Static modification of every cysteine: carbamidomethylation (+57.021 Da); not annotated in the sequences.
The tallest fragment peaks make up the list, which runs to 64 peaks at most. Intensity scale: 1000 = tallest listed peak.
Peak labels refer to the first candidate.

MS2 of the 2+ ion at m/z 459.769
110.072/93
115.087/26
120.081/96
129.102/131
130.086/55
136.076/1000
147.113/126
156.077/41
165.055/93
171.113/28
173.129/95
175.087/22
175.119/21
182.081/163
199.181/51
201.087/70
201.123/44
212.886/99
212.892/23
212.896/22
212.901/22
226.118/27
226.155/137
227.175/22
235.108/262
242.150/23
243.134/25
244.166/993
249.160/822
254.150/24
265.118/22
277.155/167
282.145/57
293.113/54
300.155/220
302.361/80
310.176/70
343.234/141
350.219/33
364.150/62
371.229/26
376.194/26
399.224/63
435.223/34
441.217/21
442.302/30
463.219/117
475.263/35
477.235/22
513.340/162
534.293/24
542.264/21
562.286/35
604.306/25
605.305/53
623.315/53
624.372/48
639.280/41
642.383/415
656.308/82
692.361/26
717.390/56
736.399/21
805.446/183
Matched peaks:
129.102 y1-H2O
130.086 y1-NH3
136.076 imm. Y
147.113 y1
171.113 internal AV
201.087 internal Q[+0.9840]A
226.155 y2-H2O
244.166 y2
249.160 a2
265.118 internal YQ[+0.9840]-CO
277.155 b2
293.113 internal YQ[+0.9840]
300.155 internal Q[+0.9840]AV
343.234 y3
364.150 internal YQ[+0.9840]A
399.224 internal Q[+0.9840]AVV
442.302 y4
463.219 internal YQ[+0.9840]AV
477.235 b4
513.340 y5
642.383 y6
805.446 y7
Peptide matches:
1) LYQ[+0.9840]AVVPK	0.99
Modifications: deamidation on Q3 | Chemical formula: C44H71N9O12 | Calculated monoisotopic mass: 917.5222 Da | Intensity explained: 70% | Cleavages seen: 7 of 7 | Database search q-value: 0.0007

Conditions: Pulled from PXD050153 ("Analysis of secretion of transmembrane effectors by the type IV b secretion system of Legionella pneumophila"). Origin (species): Legionella pneumophila. The protease here was trypsin. Spectra were acquired by HCD fragmentation; the instrument was Q Exactive.